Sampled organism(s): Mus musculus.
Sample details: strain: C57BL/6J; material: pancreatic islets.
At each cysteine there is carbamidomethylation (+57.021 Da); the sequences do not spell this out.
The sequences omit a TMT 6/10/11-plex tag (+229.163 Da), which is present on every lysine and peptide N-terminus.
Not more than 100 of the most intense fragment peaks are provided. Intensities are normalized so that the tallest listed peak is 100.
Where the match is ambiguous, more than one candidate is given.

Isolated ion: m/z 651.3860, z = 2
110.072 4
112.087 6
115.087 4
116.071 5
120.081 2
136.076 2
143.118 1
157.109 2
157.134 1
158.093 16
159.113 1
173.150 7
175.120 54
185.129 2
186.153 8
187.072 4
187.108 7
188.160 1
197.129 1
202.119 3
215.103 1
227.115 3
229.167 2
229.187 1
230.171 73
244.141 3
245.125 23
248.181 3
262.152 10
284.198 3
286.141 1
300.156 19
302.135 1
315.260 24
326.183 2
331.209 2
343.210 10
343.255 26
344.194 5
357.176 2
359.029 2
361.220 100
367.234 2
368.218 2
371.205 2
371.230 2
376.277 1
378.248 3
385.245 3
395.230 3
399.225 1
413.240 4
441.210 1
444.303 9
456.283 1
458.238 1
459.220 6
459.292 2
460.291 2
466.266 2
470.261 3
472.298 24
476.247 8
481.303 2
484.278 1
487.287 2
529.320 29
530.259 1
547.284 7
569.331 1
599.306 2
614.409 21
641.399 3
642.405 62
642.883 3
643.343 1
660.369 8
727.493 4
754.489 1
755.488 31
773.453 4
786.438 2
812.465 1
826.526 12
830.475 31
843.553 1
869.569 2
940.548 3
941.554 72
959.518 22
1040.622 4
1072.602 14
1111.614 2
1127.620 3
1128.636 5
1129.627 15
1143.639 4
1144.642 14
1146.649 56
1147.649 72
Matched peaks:
imm. R-NH3: 112.09
y1-H2O: 157.11
internal LA-CO: 157.13
y1-NH3: 158.09
internal VS-CO: 159.11
y1: 175.12
internal LA: 185.13
internal EG: 187.07
internal VS: 187.11
internal N(deam)V: 215.10
whole tag: 230.17
y2-H2O: 244.14
y2-NH3: 245.13
y2: 262.15
internal GLL: 284.20
internal AN(deam)V: 286.14
internal EGL: 300.16
internal N(deam)VS: 302.14
a1: 315.26
y3-H2O: 343.21
b1: 343.26
y3-NH3: 344.19
y3: 361.22
internal LAN(deam)V: 399.23
internal EGLL: 413.24
a2: 444.30
y4-H2O: 458.24
y4-NH3: 459.22
b2: 472.30
y4: 476.25
b3: 529.32
y5-NH3: 530.26
y5: 547.28
a4: 614.41
b4: 642.41
y6-NH3: 643.34
y6: 660.37
a5: 727.49
b5: 755.49
y7: 773.45
y8-H2O: 812.47
b6: 826.53
y8: 830.48
b7: 941.55
y9: 959.52
b8: 1040.62
Possible sequences: {"LEGLLAN(deam)VSR": "99%"}
Formula: C54[13C]4H101N14[15N]O18
Theoretical neutral mass: 1300.7554 Da
Error: +1.6 ppm
Bonds covered: 9 of 9
Source protein: EMILIN-1 (Emilin1, Q99K41)
Protein positions: 450-459
Residues the ladder does not order: none